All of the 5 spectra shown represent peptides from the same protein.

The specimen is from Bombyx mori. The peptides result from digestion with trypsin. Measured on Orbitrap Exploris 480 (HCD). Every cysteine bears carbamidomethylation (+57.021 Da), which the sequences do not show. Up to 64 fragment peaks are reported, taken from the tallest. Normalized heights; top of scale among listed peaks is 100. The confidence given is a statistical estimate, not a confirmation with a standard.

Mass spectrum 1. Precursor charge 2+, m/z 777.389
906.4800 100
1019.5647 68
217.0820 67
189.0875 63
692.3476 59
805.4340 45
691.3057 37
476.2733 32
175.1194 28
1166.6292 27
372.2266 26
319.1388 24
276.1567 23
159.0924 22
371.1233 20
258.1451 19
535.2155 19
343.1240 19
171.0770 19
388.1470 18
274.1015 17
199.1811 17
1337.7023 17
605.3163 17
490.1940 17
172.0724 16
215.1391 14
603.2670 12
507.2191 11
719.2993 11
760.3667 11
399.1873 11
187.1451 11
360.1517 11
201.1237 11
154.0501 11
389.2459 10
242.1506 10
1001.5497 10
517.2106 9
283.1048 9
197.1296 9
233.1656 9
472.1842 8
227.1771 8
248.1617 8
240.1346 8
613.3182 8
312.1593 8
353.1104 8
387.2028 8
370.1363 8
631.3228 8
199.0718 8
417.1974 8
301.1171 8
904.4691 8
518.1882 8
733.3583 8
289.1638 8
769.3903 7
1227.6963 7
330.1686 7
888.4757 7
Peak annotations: 276.1567 is y2 +EK, 389.2459 is y3 +I, 476.2733 is y4 +S, 605.3163 is y5 +E, 692.3476 is y6 +S, 805.4340 is y7 +L, 906.4800 is y8 +T, 1019.5647 is y9 +L, 1166.6292 is y10 +F, 1337.7023 is y12 +GN, 217.0820 is b2 +SE, 274.1015 is b3 +G, 388.1470 is b4 +N, 535.2155 is b5 +F, 258.1451 is y2-18, 888.4757 is y8-18, 1001.5497 is y9-18, 199.0718 is b2-18, 370.1363 is b4-18, 371.1233 is b4-17, 517.2106 is b5-18, 518.1882 is b5-17, 189.0875 is a2, 360.1517 is a4, 507.2191 is a5, 172.0724 is GN internal, 187.1451 is LT-28 internal, 197.1296 is LT-18 internal, 201.1237 is LS internal, 215.1391 is LT internal, 283.1048 is EGN-18 internal, 301.1171 is EGN internal, 319.1388 is GNF internal, 330.1686 is LSE internal, 417.1974 is LSES internal
Candidates, best first:
- SEGNFLTLSESIEK	0.99

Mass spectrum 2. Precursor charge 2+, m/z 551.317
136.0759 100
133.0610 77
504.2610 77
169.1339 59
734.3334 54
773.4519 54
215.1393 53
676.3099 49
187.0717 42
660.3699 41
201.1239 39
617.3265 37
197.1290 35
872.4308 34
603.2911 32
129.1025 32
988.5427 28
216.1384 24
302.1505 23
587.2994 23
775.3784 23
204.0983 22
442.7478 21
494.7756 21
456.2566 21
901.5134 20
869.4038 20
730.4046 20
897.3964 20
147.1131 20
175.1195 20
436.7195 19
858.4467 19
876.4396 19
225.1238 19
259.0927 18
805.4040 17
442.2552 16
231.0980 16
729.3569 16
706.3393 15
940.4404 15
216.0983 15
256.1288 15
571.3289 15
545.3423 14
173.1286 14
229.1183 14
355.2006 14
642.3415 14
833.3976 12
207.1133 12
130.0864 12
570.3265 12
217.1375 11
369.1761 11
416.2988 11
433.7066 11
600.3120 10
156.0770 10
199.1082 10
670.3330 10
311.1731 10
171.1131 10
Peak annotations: 147.1131 is y1 +K, 416.2988 is y3 +LR, 545.3423 is y4 +E, 660.3699 is y5 +D, 773.4519 is y6 +L, 901.5134 is y7 +Q, 988.5427 is y8 +S, 494.7756 is y8^2+, 201.1239 is b2 +LS, 129.1025 is y1-18, 130.0864 is y1-17, 442.2552 is y7-18^2+, 442.7478 is y7-17^2+, 311.1731 is b3-18, 173.1286 is a2
Candidates, best first:
- LSQLDELRK	0.99

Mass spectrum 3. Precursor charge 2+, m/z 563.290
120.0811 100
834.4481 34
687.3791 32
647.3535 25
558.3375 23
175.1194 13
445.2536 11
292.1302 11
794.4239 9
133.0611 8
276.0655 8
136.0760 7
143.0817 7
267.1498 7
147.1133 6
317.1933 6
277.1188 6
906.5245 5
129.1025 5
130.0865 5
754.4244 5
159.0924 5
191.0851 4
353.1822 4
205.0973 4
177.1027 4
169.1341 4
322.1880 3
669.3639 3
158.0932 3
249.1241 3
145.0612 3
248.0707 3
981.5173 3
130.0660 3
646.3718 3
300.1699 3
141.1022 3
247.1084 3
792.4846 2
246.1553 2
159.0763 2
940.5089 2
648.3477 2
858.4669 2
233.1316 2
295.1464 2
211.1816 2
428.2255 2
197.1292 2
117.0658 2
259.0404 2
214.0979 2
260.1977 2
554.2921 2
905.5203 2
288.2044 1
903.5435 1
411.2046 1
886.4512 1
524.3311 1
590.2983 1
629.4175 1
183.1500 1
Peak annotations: 175.1194 is y1 +R, 246.1553 is y2 +A, 317.1933 is y3 +A, 445.2536 is y4 +Q, 558.3375 is y5 +L, 687.3791 is y6 +E, 834.4481 is y7 +F, 981.5173 is y8 +F, 145.0612 is b2 +SG, 292.1302 is b3 +F, 158.0932 is y1-17, 300.1699 is y3-17, 428.2255 is y4-17, 669.3639 is y6-18, 117.0658 is a2, 143.0817 is AA internal, 177.1027 is GF-28 internal, 205.0973 is GF internal, 249.1241 is FE-28 internal, 267.1498 is FF-28 internal, 277.1188 is FE internal, 295.1464 is FF internal, 120.0811 is Imm-F
Candidates, best first:
- SGFFELQAAR	0.99

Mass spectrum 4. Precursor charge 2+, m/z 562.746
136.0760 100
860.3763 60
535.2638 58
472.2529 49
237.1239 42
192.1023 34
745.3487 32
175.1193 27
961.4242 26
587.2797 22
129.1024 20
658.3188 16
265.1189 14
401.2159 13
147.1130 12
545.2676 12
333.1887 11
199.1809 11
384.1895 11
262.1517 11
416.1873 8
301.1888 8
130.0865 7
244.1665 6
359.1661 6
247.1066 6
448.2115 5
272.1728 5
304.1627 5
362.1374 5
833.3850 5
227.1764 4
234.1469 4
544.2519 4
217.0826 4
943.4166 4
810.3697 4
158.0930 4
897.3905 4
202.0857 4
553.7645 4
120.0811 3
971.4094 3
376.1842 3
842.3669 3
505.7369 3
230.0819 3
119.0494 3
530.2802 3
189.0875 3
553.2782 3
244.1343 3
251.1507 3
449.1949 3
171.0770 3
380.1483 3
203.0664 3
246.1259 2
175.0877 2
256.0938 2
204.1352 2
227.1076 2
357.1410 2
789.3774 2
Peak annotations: 175.1193 is y1 +R, 304.1627 is y2 +E, 401.2159 is y3 +P, 472.2529 is y4 +A, 587.2797 is y5 +D, 658.3188 is y6 +A, 745.3487 is y7 +S, 860.3763 is y8 +D, 961.4242 is y9 +T, 265.1189 is b2 +YT, 380.1483 is b3 +D, 158.0930 is y1-17, 384.1895 is y3-17, 842.3669 is y8-18, 943.4166 is y9-18, 247.1066 is b2-18, 362.1374 is b3-18, 237.1239 is a2, 189.0875 is TD-28 internal, 203.0664 is DS internal, 217.0826 is TD internal, 136.0760 is Imm-Y
Candidates, best first:
- YTDSADAPER	0.99

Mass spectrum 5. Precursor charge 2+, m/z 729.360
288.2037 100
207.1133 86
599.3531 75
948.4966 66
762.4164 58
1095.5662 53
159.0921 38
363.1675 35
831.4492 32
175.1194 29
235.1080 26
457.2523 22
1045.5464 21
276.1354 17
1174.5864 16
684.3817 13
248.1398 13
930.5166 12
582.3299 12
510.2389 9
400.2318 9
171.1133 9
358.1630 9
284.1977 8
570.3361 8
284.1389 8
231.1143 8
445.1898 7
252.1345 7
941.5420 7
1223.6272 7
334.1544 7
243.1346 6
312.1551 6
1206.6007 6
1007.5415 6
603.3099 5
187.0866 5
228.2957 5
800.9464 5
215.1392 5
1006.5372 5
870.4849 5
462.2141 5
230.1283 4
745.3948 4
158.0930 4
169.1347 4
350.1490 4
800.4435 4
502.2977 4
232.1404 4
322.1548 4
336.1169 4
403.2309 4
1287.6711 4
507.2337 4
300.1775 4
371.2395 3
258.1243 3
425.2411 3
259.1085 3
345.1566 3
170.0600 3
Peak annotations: 175.1194 is y1 +R, 288.2037 is y2 +L, 403.2309 is y3 +D, 502.2977 is y4 +V, 599.3531 is y5 +P, 300.1775 is y5^2+, 762.4164 is y6 +Y, 948.4966 is y7 +W, 1095.5662 is y8 +F, 1223.6272 is y9 +Q, 235.1080 is b2 +SF, 363.1675 is b3 +Q, 510.2389 is b4 +F, 158.0930 is y1-17, 582.3299 is y5-17, 745.3948 is y6-17, 1206.6007 is y9-17, 603.3099 is y9-18^2+, 345.1566 is b3-18, 207.1133 is a2, 248.1398 is FQ-28 internal, 276.1354 is FQ internal, 312.1551 is PVD internal, 322.1548 is WY-28 internal, 334.1544 is FW internal, 350.1490 is WY internal, 425.2411 is PVDL internal, 462.2141 is QFW internal, 159.0921 is Imm-W
Candidates, best first:
- SFQFWYPVDLR	0.90

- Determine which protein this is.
  leucine--tRNA ligase (A0A8R2M102).

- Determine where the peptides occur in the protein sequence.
  SFQFWYPVDLR (657-667), SEGNFLTLSESIEK (716-729), SGFFELQAAR (818-827), LSQLDELRK (971-979), YTDSADAPER (1035-1044).

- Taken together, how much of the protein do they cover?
  54 of 1174 residues; coverage 5%.